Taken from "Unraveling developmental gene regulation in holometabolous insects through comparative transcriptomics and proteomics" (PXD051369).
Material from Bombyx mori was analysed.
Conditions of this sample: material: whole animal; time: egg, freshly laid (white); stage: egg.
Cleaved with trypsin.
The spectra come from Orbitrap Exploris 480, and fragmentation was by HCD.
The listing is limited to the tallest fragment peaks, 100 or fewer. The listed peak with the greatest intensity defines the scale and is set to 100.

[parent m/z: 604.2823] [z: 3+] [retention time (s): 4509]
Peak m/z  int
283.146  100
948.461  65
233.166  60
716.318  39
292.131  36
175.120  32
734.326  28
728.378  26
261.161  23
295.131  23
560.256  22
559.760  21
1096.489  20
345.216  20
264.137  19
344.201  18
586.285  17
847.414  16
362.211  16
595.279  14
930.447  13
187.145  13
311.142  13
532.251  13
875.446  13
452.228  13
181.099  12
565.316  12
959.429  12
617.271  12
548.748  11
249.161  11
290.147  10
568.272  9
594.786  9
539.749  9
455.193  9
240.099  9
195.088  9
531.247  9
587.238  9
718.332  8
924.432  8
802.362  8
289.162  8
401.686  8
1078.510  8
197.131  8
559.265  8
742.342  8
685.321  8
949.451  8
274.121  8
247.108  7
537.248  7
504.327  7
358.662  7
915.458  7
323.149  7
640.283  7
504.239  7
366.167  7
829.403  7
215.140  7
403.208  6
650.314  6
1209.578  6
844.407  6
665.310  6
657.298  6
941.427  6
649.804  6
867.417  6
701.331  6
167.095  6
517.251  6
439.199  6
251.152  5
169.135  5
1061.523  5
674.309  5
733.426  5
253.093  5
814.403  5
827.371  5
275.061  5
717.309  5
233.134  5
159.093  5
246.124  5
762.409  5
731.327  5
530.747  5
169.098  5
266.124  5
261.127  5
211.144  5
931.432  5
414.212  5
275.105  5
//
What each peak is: 295.13 is y2 | 366.17 is y3 | 560.26 is y5 | 617.27 is y6 | 844.41 is y8 | 959.43 is y9 | 1096.49 is y10 | 548.75 is y10^2 | 1209.58 is y11 | 311.14 is b2 | 439.20 is b3 | 827.37 is y8-NH3 | 941.43 is y9-H2O | 742.34 is y13-NH3^2 | 283.15 is a2 | 323.15 is internal-GHGA | 455.19 is internal-YQY
Match: FYQYIHDQVGHGAFE
Conf.: 0.99
Also possible: none
Mods: none
Molecular formula: C85H111N21O24
Precursor mass error: +7.7 ppm
Matched intensity: 22%
Protein: Egg-specific protein (693022, Q17219)
Species: Bombyx mori
Stretches of unproven order: F1-Y2, Q8-V9, H11-G12, F14-E15